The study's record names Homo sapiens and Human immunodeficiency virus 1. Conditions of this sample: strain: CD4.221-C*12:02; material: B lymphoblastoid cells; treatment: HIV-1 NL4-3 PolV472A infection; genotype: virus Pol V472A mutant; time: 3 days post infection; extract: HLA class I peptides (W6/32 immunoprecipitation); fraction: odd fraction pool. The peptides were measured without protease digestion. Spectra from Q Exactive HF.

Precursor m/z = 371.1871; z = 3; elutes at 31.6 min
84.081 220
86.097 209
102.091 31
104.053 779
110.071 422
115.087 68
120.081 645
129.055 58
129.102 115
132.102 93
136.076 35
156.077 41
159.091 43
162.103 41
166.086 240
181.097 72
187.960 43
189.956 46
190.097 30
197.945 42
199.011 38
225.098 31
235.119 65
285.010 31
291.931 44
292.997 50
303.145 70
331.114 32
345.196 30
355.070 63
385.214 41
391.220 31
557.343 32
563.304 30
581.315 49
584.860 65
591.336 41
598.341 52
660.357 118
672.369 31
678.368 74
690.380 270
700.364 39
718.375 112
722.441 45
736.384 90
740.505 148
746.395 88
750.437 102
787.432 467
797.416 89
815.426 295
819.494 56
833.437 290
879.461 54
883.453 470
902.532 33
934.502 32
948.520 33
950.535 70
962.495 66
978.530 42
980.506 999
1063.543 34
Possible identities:
  MPHRISSHF (99%)
PTMs: none | Molecular formula: C49H74N16O12S | Precursor error: +0.2 ppm | Bonds covered: 5 of 8 | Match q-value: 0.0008 | Taxon: Homo sapiens | Neutral mass: 1110.539 Da | Residues the ladder does not order: R4-S7
Peak assignments:
imm(L/I)	86.097
imm(M)	104.053
imm(H)	110.071
imm(F)	120.081
y1	166.086
int. SH	225.098
int. PH	235.119
y2	303.145
int. PHR	391.220
int. PHRIS	591.336
int. PHRISS	678.368
y6	746.395
y7	883.453
y8-H2O	962.495
y8	980.506